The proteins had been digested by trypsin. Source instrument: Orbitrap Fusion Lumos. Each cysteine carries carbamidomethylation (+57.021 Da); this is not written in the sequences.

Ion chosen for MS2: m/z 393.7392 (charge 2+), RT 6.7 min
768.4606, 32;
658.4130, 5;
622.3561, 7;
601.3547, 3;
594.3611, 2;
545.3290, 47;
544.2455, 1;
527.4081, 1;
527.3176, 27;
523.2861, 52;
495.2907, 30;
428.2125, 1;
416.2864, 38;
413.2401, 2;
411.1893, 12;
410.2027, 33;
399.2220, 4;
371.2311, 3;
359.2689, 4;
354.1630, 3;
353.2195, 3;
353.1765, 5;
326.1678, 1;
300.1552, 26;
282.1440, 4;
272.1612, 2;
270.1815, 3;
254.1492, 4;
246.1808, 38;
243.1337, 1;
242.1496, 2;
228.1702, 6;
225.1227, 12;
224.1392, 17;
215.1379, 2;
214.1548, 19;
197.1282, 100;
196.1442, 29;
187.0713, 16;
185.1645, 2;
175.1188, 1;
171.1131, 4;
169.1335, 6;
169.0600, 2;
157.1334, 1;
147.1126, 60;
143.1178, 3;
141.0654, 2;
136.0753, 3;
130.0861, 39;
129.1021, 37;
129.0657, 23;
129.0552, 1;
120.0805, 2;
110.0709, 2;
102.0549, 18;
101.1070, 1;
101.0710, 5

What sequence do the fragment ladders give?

The precursor is at m/z 393.7392, its charge is 2+, and its neutral mass is 785.464 Da.

y ions read from the C-terminal end; the starting point is water plus a proton (19.018):
y1 147.1126: +128.0948 = K
y2 246.1808: +99.0682 = V
y3 359.2689: +113.0881 = L/I
y4 416.2864: +57.0175 = G
y5 545.3290: +129.0426 = E
y6 658.4130: +113.0840 = L/I
Delta (MH+ - last y): 128.06 = Q

b series | from N-terminus | start H+ (1.007):
b2 242.1496: +241.1423 = possibly L/I + Q (order not shown)
b? 428.2125: +186.0629 = possibly W, or A + D, or E + G (order not shown)
From: last b ion; to: whole peptide (MH+ - H2O); difference: 340.25 = a gap of unknown composition

QIEGLVK, calculated mass 785.465 Da, is the peptide that was matched. Caveat: nothing in these steps tells L from I.

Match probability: 99%
Marked peaks: [(101.0710, "a1"), (101.1070, "immonium K"), (102.0549, "immonium E"), (129.1021, "y1-H2O"), (130.0861, "y1-NH3"), (143.1178, "internal-GL-CO"), (147.1126, "y1"), (169.0600, "internal-EG-H2O"), (171.1131, "internal-GL"), (187.0713, "internal-EG"), (214.1548, "a2"), (215.1379, "internal-IE-CO"), (224.1392, "b2-H2O"), (225.1227, "b2-NH3"), (228.1702, "y2-H2O"), (242.1496, "b2"), (243.1337, "internal-IE"), (246.1808, "y2"), (270.1815, "internal-GLV"), (282.1440, "internal-IEG-H2O"), (300.1552, "internal-IEG"), (354.1630, "b3-NH3"), (359.2689, "y3"), (399.2220, "internal-EGLV"), (410.2027, "b4-H2O"), (411.1893, "b4-NH3"), (413.2401, "internal-IEGL"), (416.2864, "y4"), (428.2125, "b4"), (523.2861, "b5-H2O"), (527.3176, "y5-H2O"), (545.3290, "y5"), (622.3561, "b6-H2O"), (658.4130, "y6")]